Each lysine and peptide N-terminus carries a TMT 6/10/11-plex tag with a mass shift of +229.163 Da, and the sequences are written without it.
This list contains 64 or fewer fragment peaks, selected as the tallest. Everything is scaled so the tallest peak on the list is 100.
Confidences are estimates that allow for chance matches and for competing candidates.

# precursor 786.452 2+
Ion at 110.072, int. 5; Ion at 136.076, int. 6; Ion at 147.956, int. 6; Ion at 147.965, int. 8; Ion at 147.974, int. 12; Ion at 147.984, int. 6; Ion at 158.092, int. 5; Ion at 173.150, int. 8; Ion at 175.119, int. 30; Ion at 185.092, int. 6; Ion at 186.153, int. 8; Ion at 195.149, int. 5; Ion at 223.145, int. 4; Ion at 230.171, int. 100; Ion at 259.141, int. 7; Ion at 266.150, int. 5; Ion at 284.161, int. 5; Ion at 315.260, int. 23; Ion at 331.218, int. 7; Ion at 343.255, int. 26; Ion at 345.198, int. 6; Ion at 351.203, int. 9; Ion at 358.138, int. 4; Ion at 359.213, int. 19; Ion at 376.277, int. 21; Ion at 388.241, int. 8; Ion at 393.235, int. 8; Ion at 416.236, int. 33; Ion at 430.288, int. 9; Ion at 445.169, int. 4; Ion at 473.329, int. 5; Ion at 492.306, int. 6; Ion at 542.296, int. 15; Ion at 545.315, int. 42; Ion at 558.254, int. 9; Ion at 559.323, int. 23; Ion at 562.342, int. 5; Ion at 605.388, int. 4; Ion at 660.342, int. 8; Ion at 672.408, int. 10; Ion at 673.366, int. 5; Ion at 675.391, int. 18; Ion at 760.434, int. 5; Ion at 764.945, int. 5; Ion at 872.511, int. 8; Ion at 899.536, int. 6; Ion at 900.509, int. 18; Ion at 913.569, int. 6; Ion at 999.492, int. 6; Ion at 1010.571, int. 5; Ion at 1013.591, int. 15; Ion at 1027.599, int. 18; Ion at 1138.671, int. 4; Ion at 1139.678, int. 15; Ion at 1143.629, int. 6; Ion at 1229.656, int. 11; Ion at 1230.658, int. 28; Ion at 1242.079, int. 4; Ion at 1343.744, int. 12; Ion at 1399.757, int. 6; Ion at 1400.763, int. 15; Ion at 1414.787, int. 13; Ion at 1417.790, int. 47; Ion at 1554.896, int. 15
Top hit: ISDQNIIPSVTR, 99%
PTMs: only the fixed ones
Formula: C65[13C]4H119N18[15N]O22
Calculated mass: 1570.8882 Da
Matched intensity: 48%
Bonds covered: 7 of 11
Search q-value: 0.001
Measured neutral mass: 1570.889 Da
Peaks accounted for:
y1+ 175.119
y5+ 559.323
y6+ 672.408
y8+ 899.536
y9+ 1027.599
y11+ 1229.656
b1+ 343.255
b2+ 430.288
b3+ 545.315
b4+ 673.366
b6+ 900.509
b7+ 1013.591
y1-NH3+ 158.092
y2-NH3+ 259.141
y5-NH3+ 542.296
y9-NH3+ 1010.571
a1+ 315.260
a6+ 872.511
int(PSV-H2O) 266.150
int(PSV) 284.161
int(DQN) 358.138
int(SDQN) 445.169
intact tag 230.171

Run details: Sample species: Canis lupus familiaris. Recorded for this sample: strain: MDCK-II. Protease used: trypsin. Data were collected on Orbitrap Fusion Lumos.